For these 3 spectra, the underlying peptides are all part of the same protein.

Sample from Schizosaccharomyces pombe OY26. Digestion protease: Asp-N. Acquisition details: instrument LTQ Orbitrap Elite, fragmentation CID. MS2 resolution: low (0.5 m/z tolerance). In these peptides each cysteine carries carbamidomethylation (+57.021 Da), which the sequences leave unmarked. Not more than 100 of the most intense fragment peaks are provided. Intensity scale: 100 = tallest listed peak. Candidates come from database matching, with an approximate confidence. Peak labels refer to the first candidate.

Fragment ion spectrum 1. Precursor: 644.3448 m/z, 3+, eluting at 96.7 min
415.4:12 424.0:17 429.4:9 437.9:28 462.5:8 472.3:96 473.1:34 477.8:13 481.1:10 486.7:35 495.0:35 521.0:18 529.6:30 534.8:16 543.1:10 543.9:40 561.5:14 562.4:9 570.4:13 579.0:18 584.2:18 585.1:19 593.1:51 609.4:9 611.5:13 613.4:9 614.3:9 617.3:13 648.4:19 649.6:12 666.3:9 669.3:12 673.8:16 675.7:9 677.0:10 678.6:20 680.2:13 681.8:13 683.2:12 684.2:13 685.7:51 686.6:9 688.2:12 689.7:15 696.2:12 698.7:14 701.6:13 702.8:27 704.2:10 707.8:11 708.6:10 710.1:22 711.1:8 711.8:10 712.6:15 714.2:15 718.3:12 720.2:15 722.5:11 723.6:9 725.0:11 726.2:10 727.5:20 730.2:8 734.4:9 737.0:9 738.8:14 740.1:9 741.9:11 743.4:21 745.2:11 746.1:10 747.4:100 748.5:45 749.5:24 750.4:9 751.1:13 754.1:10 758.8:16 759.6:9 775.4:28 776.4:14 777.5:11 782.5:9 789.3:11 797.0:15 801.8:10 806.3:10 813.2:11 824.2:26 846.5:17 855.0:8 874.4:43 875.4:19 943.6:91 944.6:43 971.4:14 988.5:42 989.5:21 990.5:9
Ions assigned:
747.4 → y(7)
846.5 → y(8) +V
943.6 → y(9) +P
472.3 → y(9)(2+)
579.0 → y(11)(2+) +VN
775.4 → b(6)
874.4 → b(7) +V
988.5 → b(8) +N
495.0 → b(8)(2+)
593.1 → b(10)(2+) +PV
685.7 → b(12)(2+) +VS
748.5 → y(7)+i
776.4 → b(6)+i
875.4 → b(7)+i
944.6 → y(9)+i
989.5 → b(8)+i
Ranked matches:
1. DIREFNVNPVVSVDSLK	99%

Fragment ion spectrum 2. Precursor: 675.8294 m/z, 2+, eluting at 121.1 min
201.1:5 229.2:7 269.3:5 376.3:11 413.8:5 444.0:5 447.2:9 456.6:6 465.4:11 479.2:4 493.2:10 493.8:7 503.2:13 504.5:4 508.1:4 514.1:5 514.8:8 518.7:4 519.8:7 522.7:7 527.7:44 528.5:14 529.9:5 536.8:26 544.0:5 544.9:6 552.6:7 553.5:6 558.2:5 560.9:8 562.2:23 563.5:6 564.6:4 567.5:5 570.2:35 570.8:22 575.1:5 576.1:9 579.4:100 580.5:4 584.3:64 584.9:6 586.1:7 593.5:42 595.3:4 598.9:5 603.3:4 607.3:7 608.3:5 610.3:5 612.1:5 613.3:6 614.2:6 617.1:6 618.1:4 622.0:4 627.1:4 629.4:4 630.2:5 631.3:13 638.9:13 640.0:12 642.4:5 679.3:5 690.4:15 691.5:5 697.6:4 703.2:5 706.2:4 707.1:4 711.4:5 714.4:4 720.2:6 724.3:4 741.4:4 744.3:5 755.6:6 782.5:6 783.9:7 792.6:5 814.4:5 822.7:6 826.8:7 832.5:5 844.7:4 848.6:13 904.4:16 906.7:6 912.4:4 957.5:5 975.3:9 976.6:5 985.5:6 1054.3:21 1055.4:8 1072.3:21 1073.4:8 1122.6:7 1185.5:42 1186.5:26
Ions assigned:
503.2 → y(4)
631.3 → y(5) +Q
744.3 → y(6) +L
904.4 → y(7) +C
975.3 → y(8) +A
229.2 → b(2) +DL
376.3 → b(3) +F
447.2 → b(4) +A
607.3 → b(5) +C
720.2 → b(6) +L
985.5 → b(8) +QH
493.2 → b(8)(2+)
1072.3 → b(9) +S
536.8 → b(9)(2+)
1185.5 → b(10) +L
593.5 → b(10)(2+)
613.3 → y(5)-H2O
527.7 → b(9)-H2O(2+)
584.3 → b(10)-H2O(2+)
201.1 → a(2)
1073.4 → b(9)+i
1186.5 → b(10)+i
Ranked matches:
1. DLFACLQHSLF	99%

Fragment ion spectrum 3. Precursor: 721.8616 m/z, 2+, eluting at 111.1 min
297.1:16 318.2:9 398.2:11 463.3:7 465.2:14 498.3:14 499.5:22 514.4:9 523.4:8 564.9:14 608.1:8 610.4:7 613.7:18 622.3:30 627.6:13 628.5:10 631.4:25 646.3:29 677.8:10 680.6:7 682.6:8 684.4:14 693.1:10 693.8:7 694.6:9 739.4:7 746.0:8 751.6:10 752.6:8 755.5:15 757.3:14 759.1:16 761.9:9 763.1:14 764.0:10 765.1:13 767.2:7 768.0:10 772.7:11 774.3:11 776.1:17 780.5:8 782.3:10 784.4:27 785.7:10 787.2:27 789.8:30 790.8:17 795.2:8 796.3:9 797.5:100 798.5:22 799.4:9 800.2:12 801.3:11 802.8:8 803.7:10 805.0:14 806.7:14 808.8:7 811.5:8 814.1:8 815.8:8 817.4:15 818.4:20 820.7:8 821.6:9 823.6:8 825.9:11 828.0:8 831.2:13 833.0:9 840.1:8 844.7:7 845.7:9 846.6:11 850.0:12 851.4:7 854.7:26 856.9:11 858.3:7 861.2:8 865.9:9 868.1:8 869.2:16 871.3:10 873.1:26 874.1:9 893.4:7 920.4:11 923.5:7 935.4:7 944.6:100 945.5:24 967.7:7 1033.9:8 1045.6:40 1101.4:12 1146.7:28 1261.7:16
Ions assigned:
297.1 → y(2) +DY
398.2 → y(3) +T
646.3 → y(5) +FT
945.5 → y(8) +EGL
1101.4 → y(9) +R
608.1 → y(10)(2+) +L
498.3 → b(4)
684.4 → b(6) +EG
797.5 → b(7) +L
944.6 → b(8) +F
1045.6 → b(9) +T
523.4 → b(9)(2+)
1146.7 → b(10) +T
1261.7 → b(11) +D
610.4 → b(5)-NH3
798.5 → b(7)+i
Ranked matches:
1. DLLREGLFTTDY	99%

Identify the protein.
General negative regulator of transcription subunit 1 (not1, P87112).